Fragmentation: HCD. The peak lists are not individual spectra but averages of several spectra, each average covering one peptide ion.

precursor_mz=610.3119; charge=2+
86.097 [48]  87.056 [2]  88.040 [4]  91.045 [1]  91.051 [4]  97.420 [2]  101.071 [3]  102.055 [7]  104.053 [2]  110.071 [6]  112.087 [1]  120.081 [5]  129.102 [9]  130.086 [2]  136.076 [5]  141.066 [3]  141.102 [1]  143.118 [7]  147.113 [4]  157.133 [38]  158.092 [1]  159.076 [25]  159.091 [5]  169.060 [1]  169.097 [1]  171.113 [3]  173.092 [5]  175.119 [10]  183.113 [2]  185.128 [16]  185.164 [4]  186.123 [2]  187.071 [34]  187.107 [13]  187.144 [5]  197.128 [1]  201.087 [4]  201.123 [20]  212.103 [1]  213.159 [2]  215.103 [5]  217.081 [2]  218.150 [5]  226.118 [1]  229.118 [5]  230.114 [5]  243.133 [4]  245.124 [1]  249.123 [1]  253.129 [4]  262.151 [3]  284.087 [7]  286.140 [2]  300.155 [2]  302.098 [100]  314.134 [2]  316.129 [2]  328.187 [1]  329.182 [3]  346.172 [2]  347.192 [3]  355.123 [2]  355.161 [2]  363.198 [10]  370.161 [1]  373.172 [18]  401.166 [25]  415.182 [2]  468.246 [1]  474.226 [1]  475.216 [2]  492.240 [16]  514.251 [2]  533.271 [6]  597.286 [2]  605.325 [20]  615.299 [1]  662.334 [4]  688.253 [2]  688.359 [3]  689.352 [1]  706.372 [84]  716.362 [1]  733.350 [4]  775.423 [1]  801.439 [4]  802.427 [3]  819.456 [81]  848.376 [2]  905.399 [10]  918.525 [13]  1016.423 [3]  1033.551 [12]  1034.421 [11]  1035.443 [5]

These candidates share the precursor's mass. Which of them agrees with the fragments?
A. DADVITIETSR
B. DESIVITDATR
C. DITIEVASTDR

It is A, DADVITIETSR. The counts of b and y ions that match are 14 for A, 3 for B and 2 for C.

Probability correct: 0.99
Peak assignments: Imm-L/I at 86.097, a1 at 88.040, Imm-E at 102.055, Imm-R-NH3 at 112.087, y1-NH3 at 158.092, a2 at 159.076, b2-H2O at 169.060, y1 at 175.119, internal-VI-CO at 185.164, b2 at 187.071, internal-DV-CO at 187.107, internal-VI at 213.159, internal-DV at 215.103, internal-IE at 243.133, y2-NH3 at 245.124, y2 at 262.151, b3-H2O at 284.087, internal-ADV at 286.140, b3 at 302.098, internal-DVI at 328.187, y3-NH3 at 346.172, y3 at 363.198, a4 at 373.172, b4 at 401.166, y4-H2O at 474.226, y4-NH3 at 475.216, y4 at 492.240, b5 at 514.251, b6-H2O at 597.286, y5 at 605.325, b6 at 615.299, y6-H2O at 688.359, y6-NH3 at 689.352, y6 at 706.372, y7-H2O at 801.439, y7-NH3 at 802.427, y7 at 819.456, y8 at 918.525, y9 at 1033.551